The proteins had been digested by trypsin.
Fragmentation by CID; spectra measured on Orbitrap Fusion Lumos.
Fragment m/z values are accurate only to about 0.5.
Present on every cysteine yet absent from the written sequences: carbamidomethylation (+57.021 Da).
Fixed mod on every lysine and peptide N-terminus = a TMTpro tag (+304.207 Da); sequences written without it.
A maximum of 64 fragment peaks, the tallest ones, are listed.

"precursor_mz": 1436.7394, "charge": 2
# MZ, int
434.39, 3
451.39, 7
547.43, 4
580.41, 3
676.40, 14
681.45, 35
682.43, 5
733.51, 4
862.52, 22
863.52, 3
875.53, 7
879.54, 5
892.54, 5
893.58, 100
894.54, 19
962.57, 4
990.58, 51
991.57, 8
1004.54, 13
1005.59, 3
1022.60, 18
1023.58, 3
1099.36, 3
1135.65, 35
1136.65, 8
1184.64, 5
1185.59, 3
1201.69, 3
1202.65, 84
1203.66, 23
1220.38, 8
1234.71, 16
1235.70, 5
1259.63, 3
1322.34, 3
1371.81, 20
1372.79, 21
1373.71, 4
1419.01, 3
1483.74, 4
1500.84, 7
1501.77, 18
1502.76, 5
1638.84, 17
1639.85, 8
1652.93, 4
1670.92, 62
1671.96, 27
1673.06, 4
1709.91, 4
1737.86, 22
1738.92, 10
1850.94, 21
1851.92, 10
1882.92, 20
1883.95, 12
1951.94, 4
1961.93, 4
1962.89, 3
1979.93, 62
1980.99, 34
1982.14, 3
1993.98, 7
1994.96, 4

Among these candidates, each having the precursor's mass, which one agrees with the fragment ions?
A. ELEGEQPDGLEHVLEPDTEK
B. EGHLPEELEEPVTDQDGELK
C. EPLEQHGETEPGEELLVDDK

Which one? A, ELEGEQPDGLEHVLEPDTEK.

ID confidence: secure
Labelled peaks:
451.39 → y1
547.43 → b2
580.41 → y2
676.40 → b3
681.45 → y3
682.43 → y3+i
733.51 → b4
862.52 → b5
863.52 → b5+i
875.53 → y5-H2O
893.58 → y5
894.54 → y5+i
962.57 → a6
990.58 → b6
991.57 → b6+i
1004.54 → y6-H2O
1022.60 → y6
1023.58 → y6+i
1135.65 → y7
1136.65 → y7+i
1184.64 → b8-H2O
1202.65 → b8
1203.66 → b8+i
1220.38 → y19(2+)
1234.71 → y8
1235.70 → y8+i
1259.63 → b9
1371.81 → y9
1372.79 → b10
1373.71 → b10+i
1500.84 → y10
1501.77 → b11
1502.76 → b11+i
1638.84 → b12
1639.85 → b12+i
1652.93 → y12-H2O
1670.92 → y12
1671.96 → y12+i
1709.91 → a13
1737.86 → b13
1738.92 → b13+i
1850.94 → b14
1851.92 → b14+i
1882.92 → y14
1883.95 → y14+i
1951.94 → a15
1961.93 → b15-H2O
1962.89 → b15-H2O+i
1979.93 → b15
1980.99 → b15+i
1993.98 → y15-NH3
1994.96 → y15-NH3+i